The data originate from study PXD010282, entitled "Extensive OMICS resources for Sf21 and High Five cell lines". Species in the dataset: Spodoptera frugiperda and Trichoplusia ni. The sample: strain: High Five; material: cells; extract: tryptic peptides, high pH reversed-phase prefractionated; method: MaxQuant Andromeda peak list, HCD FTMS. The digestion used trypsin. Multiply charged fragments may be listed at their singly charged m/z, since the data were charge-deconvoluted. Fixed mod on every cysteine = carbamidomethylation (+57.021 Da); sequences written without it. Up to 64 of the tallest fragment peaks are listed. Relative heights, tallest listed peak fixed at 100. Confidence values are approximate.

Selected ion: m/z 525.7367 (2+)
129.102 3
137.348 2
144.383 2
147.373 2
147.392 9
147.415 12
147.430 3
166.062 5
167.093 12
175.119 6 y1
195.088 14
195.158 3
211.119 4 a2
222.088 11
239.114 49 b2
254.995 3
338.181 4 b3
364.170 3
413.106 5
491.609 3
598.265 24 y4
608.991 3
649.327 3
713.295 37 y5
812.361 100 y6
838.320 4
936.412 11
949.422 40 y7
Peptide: THVDYMER
Confidence in the match: confident, 99%
Monoisotopic mass: 1049.4600 Da | Matched intensity: 70% | Backbone bonds with an ion: 5 of 7 | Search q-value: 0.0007 | Precursor neutral mass: 1049.459 Da | Residues the ladder does not order: Y5-E7